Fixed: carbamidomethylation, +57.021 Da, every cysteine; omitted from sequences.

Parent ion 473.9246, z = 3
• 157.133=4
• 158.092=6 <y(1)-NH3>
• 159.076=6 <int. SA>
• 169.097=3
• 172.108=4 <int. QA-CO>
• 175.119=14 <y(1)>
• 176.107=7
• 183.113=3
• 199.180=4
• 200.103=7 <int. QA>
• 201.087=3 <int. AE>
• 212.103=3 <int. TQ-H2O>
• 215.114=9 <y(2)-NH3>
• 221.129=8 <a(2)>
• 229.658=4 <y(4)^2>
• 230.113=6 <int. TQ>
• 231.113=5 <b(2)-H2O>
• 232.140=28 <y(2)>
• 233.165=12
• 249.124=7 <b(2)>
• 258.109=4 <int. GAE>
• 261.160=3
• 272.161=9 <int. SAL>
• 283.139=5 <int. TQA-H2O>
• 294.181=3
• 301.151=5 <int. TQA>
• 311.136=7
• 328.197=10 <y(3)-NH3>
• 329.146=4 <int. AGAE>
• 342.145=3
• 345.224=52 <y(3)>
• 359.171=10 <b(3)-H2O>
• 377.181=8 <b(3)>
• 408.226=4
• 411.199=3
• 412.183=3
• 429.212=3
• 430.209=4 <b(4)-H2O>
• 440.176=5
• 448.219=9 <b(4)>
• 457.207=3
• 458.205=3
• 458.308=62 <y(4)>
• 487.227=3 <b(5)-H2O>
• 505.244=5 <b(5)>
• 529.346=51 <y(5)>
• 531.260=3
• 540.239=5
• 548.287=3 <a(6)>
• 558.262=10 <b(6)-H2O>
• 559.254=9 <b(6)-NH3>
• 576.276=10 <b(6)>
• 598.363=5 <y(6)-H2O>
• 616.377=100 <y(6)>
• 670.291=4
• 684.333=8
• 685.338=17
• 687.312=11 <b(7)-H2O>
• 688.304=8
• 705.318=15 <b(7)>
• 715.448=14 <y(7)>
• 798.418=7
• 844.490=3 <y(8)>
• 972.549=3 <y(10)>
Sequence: FTQAGAEVSALLGR
Posterior probability: 99%
Molecular formula: C62H102N18O20 | Precursor mass error: +0.1 ppm | Share of listed intensity explained: 81% | Cleavages seen: 12 of 13 | Protein's organism: Bdellovibrio bacteriovorus | Neutral mass: 1418.752 Da

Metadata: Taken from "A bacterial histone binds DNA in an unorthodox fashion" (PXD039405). Recorded for this sample: organism: Bdellovibrio bacteriovorus; material: cells; extract: whole cell extract; method: Q Exactive, HCD, 120 min gradient. The digestion used trypsin. Fragmentation = HCD.